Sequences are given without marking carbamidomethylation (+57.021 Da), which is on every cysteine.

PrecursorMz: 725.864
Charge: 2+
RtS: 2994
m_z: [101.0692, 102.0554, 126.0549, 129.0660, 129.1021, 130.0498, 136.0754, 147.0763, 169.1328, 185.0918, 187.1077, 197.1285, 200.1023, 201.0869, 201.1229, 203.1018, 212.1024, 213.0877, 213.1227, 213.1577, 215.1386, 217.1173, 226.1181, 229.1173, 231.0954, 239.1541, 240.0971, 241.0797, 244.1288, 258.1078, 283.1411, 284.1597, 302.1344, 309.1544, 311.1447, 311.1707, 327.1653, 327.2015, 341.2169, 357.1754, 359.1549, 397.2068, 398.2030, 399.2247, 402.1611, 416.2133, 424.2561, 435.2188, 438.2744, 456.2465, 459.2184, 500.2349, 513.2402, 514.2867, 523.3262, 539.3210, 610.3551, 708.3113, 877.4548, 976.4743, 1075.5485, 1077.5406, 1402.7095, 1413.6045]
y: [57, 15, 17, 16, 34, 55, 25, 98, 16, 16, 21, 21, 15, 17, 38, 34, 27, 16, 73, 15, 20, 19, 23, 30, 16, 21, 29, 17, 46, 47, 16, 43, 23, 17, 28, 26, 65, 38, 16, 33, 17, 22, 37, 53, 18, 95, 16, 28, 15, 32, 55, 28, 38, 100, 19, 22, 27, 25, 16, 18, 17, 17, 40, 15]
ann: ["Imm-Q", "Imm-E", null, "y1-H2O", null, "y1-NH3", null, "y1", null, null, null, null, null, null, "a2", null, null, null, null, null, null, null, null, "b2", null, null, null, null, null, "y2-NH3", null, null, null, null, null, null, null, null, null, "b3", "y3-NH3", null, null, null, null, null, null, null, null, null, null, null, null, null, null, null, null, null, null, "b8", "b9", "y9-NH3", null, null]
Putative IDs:
1. VEQFQKTDVTQQ | 0.90
Elemental formula: C62H99N17O23
Calculated monoisotopic mass: 1449.7100 Da
Explained intensity: 23%
Organism: Mus musculus
Residues whose order the peaks leave open: V1-E2, F4-D8, T10-Q11

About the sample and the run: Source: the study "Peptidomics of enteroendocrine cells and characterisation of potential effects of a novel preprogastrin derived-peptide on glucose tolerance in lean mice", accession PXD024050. The sample was obtained from Mus musculus. No enzymatic digestion preceded the measurement of these peptides. Instrument for these spectra: Q Exactive.